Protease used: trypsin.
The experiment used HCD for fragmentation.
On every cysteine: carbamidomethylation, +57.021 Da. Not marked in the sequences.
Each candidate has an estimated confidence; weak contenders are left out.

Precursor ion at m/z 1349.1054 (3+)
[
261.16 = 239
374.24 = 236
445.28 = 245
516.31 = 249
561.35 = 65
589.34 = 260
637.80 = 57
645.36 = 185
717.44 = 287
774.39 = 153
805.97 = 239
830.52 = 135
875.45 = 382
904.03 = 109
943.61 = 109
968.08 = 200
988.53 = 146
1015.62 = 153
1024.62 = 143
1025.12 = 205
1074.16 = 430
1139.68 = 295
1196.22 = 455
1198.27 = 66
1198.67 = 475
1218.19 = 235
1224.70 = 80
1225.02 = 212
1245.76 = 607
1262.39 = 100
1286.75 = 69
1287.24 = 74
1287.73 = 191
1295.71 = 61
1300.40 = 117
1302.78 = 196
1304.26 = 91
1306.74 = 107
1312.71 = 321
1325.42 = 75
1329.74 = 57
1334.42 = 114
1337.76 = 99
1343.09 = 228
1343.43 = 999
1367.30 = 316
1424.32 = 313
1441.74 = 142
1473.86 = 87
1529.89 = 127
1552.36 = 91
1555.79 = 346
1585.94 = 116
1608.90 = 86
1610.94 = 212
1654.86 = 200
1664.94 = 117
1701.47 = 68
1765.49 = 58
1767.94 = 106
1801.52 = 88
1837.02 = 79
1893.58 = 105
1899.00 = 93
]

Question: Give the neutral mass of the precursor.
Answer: The neutral mass is 4044.294 Da, from (m/z − 1.00728) × 3.

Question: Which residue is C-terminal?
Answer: Lysine (K).

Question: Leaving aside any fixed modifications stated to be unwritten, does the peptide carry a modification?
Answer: No reportable modification.

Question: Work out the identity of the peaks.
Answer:
- y2+, 261.16
- y3+, 374.24
- y4+, 445.28
- y5+, 516.31
- y6+, 645.36
- y7+, 774.39
- y8+, 875.45
- y9+, 988.53
- y11+, 1198.67
- y12+, 1312.71
- y13+, 1441.74
- y14+, 1555.79
- y15+, 1654.86
- y16+, 1767.94
- y17+, 1899.00
- y22++, 1218.19
- y30++, 1664.94
- y35+++, 1287.73
- b6+, 589.34
- b7+, 717.44
- b8+, 830.52
- b9+, 943.61
- b14+, 1473.86
- b15+, 1610.94
- b15++, 805.97
- b17++, 904.03
- b18++, 968.08
- b19++, 1024.62
- b20++, 1074.16
- b21++, 1139.68
- b22++, 1196.22
- b23++, 1245.76
- b24++, 1302.78
- b25++, 1367.30
- b26++, 1424.32
- b29++, 1585.94
- b32++, 1765.49
- y34-H2O++, 1893.58
- b19-H2O++, 1015.62
- a6+, 561.35
- precursor-H2O+++, 1343.09
- precursor-NH3+++, 1343.43
- b19++ M+1, 1025.12

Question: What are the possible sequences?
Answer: LAGPLHKIITTTNLHPVKIVMLVNENPLLTEEAALNK
How sure: 0.99